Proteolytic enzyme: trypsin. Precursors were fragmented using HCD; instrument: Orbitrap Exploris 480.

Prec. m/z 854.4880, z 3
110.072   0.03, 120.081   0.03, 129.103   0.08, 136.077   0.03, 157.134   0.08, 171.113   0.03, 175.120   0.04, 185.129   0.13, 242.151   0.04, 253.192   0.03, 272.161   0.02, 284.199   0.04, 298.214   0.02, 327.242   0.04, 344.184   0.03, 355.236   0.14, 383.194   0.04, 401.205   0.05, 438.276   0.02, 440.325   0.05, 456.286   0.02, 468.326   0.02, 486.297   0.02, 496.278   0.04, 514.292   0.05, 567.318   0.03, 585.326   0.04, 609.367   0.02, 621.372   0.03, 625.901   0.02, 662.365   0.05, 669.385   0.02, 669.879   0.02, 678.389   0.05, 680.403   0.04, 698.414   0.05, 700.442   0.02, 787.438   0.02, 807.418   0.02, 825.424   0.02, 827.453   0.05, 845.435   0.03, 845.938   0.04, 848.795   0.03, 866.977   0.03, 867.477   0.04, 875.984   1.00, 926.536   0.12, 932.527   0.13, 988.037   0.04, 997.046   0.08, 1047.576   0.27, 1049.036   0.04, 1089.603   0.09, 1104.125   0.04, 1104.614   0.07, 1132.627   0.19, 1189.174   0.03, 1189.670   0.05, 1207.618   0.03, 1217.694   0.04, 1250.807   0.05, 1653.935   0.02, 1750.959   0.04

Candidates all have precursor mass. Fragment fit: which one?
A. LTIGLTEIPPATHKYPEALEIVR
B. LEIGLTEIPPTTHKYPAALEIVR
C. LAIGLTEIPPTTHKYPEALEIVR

C

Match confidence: 99%
Fragment matches: 875.984 is y15²⁺, 1047.576 is y18²⁺, 1132.627 is y20²⁺, 355.236 is b4, 932.527 is y16²⁺, 185.129 is b2, 926.536 is y8, 1089.603 is y9, 157.134 is a2, 997.046 is y17²⁺, 698.414 is b7, 662.365 is PPTTHK internal, 827.453 is y14²⁺, 440.325 is a5, 401.205 is GLTE internal, 1189.670 is y21²⁺ 13C, 175.120 is y1, 1217.694 is y10, 1750.959 is y15, 327.242 is a4, 1104.125 is y19²⁺, 867.477 is y15-NH3²⁺, 988.037 is y17-H2O²⁺, 680.403 is b7-H2O, 242.151 is AIG internal, 284.199 is IGL internal, 110.072 is immonium H, 136.077 is immonium Y, 344.184 is LTE internal, 171.113 is IG internal, 1189.174 is y21²⁺, 298.214 is b3, 468.326 is b5, 700.442 is y6, 272.161 is GLT internal